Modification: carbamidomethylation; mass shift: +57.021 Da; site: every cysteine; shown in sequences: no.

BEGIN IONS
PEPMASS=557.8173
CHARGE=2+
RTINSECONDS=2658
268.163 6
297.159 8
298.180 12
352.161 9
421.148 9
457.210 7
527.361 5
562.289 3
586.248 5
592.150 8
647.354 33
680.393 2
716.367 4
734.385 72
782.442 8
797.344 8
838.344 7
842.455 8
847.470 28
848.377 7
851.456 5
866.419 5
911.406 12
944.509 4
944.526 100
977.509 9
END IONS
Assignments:
* 268.16 = b3
* 647.35 = y5
* 734.39 = y6
* 847.47 = y7
* 944.53 = y8
Proposed sequence: GLPISPLFDR (prob. 45%); GIPISPLFDR (prob. 45%)
I/L variants: identical fragment masses.
Measured neutral mass: 1113.620 Da

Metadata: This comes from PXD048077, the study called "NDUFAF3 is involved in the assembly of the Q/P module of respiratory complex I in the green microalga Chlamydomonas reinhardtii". The sample derives from Chlamydomonas reinhardtii. Conditions of this sample: material: purified mitochondria; extract: immunoprecipitation eluate. Digestion protease: trypsin. Mass spectrometer used: Q Exactive.